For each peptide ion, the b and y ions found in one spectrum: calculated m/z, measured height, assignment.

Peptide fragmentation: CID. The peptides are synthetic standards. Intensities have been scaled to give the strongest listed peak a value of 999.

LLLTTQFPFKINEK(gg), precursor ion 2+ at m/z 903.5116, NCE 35
m=261.156 i=50 (y1) / m=340.259 i=30 (b3) / m=390.198 i=70 (y2) / m=441.307 i=40 (b4) /
m=504.241 i=160 (y3) / m=542.355 i=20 (b5) / m=568.809 i=10 (y8++) / m=617.325 i=90 (y4) /
m=651.895 i=20 (b11++) / m=670.413 i=90 (b6) / m=683.362 i=20 (y10++) / m=733.886 i=80 (y11++) /
m=745.420 i=100 (y5) / m=773.437 i=40 (b13++) / m=790.428 i=80 (y12++) / m=817.482 i=180 (b7) /
m=846.970 i=430 (y13++) / m=892.489 i=30 (y6) / m=989.541 i=999 (y7) / m=1061.603 i=30 (b9) /
m=1136.610 i=490 (y8) / m=1189.698 i=60 (b10) / m=1264.668 i=60 (y9) / m=1302.782 i=230 (b11) /
m=1365.716 i=110 (y10) / m=1416.825 i=140 (b12) / m=1466.764 i=50 (y11) / m=1545.868 i=170 (b13) /
m=1579.848 i=10 (y12)

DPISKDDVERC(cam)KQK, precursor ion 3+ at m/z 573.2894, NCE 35
m=326.171 i=42 (b3) / m=360.203 i=21 (y5++) / m=413.203 i=21 (b4) / m=541.298 i=62 (b5) /
m=589.285 i=83 (y9++) / m=653.333 i=229 (y10++) / m=656.325 i=166 (b6) / m=658.301 i=21 (b11++) /
m=696.849 i=999 (y11++) / m=719.398 i=62 (y5) / m=722.348 i=166 (b12++) / m=753.391 i=271 (y12++) /
m=771.352 i=125 (b7) / m=786.378 i=146 (b13++)

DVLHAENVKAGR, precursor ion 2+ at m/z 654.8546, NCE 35
m=215.103 i=30 (b2) / m=232.140 i=40 (y2) / m=303.178 i=100 (y3) / m=387.217 i=10 (y7++) /
m=422.735 i=40 (y8++) / m=431.272 i=130 (y4) / m=439.722 i=20 (b8++) / m=465.246 i=190 (b4) /
m=491.265 i=999 (y9++) / m=503.769 i=10 (b9++) / m=530.341 i=140 (y5) / m=536.283 i=170 (b5) /
m=539.288 i=80 (b10++) / m=547.807 i=619 (y10++) / m=567.799 i=30 (b11++) / m=597.341 i=400 (y11++) /
m=644.384 i=160 (y6) / m=665.325 i=70 (b6) / m=773.426 i=440 (y7) / m=779.368 i=50 (b7) /
m=844.464 i=839 (y8) / m=878.437 i=140 (b8) / m=981.522 i=250 (y9) / m=1006.532 i=40 (b9) /
m=1077.569 i=20 (b10) / m=1094.607 i=30 (y10) / m=1134.590 i=40 (b11)